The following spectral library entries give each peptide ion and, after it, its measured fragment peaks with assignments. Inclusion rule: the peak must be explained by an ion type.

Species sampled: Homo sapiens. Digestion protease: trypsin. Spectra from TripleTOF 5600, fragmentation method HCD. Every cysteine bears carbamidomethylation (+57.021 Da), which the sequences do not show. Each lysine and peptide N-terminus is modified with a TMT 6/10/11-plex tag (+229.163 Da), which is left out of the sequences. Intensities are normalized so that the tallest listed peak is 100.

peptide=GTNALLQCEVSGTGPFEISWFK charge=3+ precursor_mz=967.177
120.081  22 (immonium F)
133.043  3 (immonium C(cam))
159.092  8 (immonium W)
198.087  4 (int GTG-H2O)
216.098  3 (int GTG)
230.171  100 (cleaved tag)
287.192  4 (b1)
302.151  3 (int GPF)
374.173  10 (int PFE)
376.278  44 (y1)
388.240  3 (b2)
502.294  19 (b3)
523.347  20 (y2)
573.323  48 (b4)
658.413  12 (a5)
686.409  56 (b5)
709.425  9 (y3)
771.493  5 (a6)
778.454  3 (y4-H2O)
796.459  15 (y4)
799.492  26 (b6)
899.559  4 (a7)
909.542  7 (y5)
927.551  15 (b7)
1020.575  3 (y6-H2O)
1038.596  4 (y6)
1087.592  4 (b8)
1216.633  6 (b9)
1315.708  3 (b10)
Probability: 0.99

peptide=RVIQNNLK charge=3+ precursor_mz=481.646
112.086  2 (immonium R-NH3)
193.639  16 (b1++)
230.170  100 (cleaved tag)
243.175  3 (b2++)
376.277  60 (y1)
386.268  9 (b1)
420.768  11 (b5++)
457.345  4 (a2)
468.315  40 (b2-NH3)
477.790  13 (b6++)
489.361  17 (y2)
581.400  22 (b3-NH3)
586.381  6 (y3-NH3)
598.429  8 (b3)
603.409  6 (y3)
700.416  4 (y4-NH3)
709.458  9 (b4-NH3)
726.485  3 (b4)
823.505  4 (b5-NH3)
840.533  6 (b5)
926.578  5 (a6)
937.548  6 (b6-NH3)
954.582  5 (b6)
Probability: 0.99

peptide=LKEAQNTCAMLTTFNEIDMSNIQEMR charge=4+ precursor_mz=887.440
120.080  20 (immonium F)
175.119  18 (y1)
209.103  5 (y3-H2O++)
230.170  100 (cleaved tag)
306.161  6 (y2)
315.261  5 (a1)
343.254  6 (b1)
514.831  5 (b5++)
571.854  6 (b6++)
613.380  4 (b7-H2O++)
622.379  4 (b7++)
702.392  17 (b8++)
729.406  4 (b9-NH3++)
737.911  28 (b9++)
803.430  17 (b10++)
859.966  4 (b11++)
1008.461  7 (y8)
1123.506  9 (y9)
1236.586  3 (y10)
Probability: 0.99